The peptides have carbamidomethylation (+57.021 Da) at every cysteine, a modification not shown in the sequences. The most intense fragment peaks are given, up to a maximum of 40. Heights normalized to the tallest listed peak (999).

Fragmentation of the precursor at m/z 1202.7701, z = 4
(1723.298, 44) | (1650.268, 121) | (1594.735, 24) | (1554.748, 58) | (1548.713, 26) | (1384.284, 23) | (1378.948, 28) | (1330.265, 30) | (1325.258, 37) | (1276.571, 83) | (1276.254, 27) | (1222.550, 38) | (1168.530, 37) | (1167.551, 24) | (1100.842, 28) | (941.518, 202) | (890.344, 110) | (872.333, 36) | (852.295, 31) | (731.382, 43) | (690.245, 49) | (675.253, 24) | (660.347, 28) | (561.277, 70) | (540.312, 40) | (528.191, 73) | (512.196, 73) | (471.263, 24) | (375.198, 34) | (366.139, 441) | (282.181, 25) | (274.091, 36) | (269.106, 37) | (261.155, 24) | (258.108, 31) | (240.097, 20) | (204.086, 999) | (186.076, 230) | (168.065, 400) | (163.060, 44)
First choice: MHYDQSQPPYYNVTAM[Oxidation]NVPIAVWNGGK with an N-glycan of about 1712 Da, composition not settled [90%]
Assignments: 261.155: y3 +GGK, 375.198: y4 +N, 561.277: y5 +W, 660.347: y6 +V, 731.382: y7 +A, 941.518: y9 +PI, 471.263: y9²⁺, 269.106: b2 +MH, 675.253: b5 +YDQ, 890.344: b7 +SQ, 872.333: b7-H2O, 168.065: ox HexNAc-2H2O, 186.076: ox HexNAc-H2O, 204.086: ox HexNAc, 366.139: ox HexHexNAc, 512.196: ox HexHexNAcFuc, 528.191: ox Hex2HexNAc, 1548.713: Y0²⁺, 1650.268: Y1²⁺, 1723.298: Y1+Fuc²⁺, 282.181: internal-PIA

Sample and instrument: The proteins underwent trypsin digestion. Fragmentation technique: HCD.